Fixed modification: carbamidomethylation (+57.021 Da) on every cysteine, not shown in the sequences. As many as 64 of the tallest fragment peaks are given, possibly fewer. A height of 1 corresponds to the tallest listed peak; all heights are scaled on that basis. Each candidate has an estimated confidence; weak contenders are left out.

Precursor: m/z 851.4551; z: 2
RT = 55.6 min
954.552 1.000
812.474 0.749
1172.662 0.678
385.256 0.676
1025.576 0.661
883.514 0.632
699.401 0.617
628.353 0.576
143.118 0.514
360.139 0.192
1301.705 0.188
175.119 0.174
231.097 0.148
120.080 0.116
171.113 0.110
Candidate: AVTEEFAAALAGWPIR (99%)
Modified residues: none
Bond coverage: 11 of 15
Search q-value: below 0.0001
Species: Amycolatopsis mediterranei
Observed mass: 1700.896 Da
Stretches of unproven order: A1-V2, T3-E4, G12-W13, P14-I15
Peak labels: 175.119 is y1 | 385.256 is y3 | 628.353 is y5 | 699.401 is y6 | 812.474 is y7 | 883.514 is y8 | 954.552 is y9 | 1025.576 is y10 | 1172.662 is y11 | 1301.705 is y12 | 171.113 is b2 | 143.118 is a2 | 231.097 is TE internal | 360.139 is TEE internal | 120.080 is immonium F

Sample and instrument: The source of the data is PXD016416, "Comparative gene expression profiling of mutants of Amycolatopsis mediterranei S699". Sample species: Amycolatopsis mediterranei S699. Proteome profiling compares wild type Amycolatopsis mediterranei S699 with the mutant DCO#34, which produces 24-desmethylrifamycin B, at 42 h and 96 h of growth to study how rifamycin and its analog are made. A strain that does not produce the analog serves as negative control. Recorded for this sample: material: cells. enzyme=trypsin. These spectra were measured on Q Exactive.